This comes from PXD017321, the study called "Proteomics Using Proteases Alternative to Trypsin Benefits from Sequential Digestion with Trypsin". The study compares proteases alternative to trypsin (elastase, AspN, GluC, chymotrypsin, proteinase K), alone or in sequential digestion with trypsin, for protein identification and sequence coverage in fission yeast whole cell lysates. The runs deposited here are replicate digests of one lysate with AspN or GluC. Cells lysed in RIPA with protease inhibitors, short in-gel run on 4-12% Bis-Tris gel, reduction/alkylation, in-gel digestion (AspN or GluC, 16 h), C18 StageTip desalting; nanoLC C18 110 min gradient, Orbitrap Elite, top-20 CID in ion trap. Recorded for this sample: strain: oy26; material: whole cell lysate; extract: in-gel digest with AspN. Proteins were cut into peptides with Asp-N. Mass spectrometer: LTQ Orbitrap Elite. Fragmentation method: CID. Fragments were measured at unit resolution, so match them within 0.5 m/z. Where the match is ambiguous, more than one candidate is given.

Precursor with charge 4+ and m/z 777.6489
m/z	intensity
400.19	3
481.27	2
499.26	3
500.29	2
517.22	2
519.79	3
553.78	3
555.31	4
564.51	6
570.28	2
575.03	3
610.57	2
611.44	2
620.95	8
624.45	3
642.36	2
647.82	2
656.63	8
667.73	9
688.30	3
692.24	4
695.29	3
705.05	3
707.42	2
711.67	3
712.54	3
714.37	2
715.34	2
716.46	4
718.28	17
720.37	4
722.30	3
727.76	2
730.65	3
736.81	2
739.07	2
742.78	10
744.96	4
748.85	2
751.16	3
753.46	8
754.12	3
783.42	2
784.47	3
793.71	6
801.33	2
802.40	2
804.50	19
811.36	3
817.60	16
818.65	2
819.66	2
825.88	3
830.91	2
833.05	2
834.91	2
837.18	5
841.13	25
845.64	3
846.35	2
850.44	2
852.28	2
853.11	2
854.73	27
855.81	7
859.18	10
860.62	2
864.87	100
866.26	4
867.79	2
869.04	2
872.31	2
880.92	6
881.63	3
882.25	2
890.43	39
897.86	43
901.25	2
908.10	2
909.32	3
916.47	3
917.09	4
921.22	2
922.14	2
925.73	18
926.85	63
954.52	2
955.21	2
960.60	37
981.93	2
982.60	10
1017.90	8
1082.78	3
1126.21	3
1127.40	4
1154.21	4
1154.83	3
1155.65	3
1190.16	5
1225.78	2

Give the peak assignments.
y27(3+) at 864.87, y29(3+) at 926.85, y28(3+) at 897.86, y17(2+) at 890.43, y30(3+) at 960.60, y16(2+) at 854.73, y26(3+) at 841.13, y18(2+) at 925.73, y13(2+) at 718.28, y7 at 817.60, b17-18(2+) or b17-17(2+) at 742.78, y12(2+) at 667.73, y14(2+) at 753.46, y20(2+) at 1017.90, y7 M+1 at 818.65

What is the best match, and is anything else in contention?
* DNTSVAAAAGSEALAATTATNASPFSARSRKL | very high

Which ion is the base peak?
The peak at m/z 864.87 is y27(3+): the last 27 residues (AAAAGSEALAATTATNASPFSARSRKL), charge 3+.

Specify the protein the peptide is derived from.
Putative fatty acid elongase 1 (SPAC1B2.03c, Q9UTF7), residues 303 to 334.

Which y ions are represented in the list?
y7, y12, y13, y14, y16, y17, y18, y20, y26, y27, y28, y29 and y30.

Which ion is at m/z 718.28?
The signal at m/z 718.28 corresponds to y13(2+), namely the last 13 residues (TNASPFSARSRKL), charge 2+.